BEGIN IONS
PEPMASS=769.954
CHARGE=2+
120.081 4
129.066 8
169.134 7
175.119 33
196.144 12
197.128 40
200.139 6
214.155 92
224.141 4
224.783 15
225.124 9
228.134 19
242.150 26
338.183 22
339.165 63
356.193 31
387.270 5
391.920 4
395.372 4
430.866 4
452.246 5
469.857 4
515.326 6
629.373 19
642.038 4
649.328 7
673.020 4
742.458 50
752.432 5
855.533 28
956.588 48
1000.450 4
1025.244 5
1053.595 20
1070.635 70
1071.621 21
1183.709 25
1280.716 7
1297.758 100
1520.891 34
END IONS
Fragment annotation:
- y1 +R, 175.119
- y3 +IV, 387.270
- y4 +Q, 515.326
- y5 +N, 629.373
- y6 +L, 742.458
- y7 +L, 855.533
- y8 +T, 956.588
- y9 +N, 1070.635
- y10 +L, 1183.709
- y11 +N, 1297.758
- b2 +QI, 242.150
- b3 +N, 356.193
- y9-NH3, 1053.595
- b2-H2O, 224.141
- b2-NH3, 225.124
- b3-H2O, 338.183
- b3-NH3, 339.165
- b4-NH3, 452.246
- a2, 214.155
- int IN-CO, 200.139
- int IN, 228.134
Candidates, best first:
- QINLNTLLNQIVR	confident, 99%
Theoretical neutral mass: 1537.8940 Da; Explained intensity: 78%; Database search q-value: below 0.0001; Measured neutral mass: 1537.893 Da

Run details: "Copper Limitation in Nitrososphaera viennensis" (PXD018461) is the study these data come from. This one is from Nitrososphaera viennensis EN76. Conditions of this sample: strain: EN76; material: cells; treatment: copper limitation (TETA chelator); time: 13 days; extract: TRIzol protein extract. Peptides were generated by digestion with trypsin. Spectrometer: Q Exactive Plus. Fragments with a clear isotope pattern were recalculated as singly charged ions.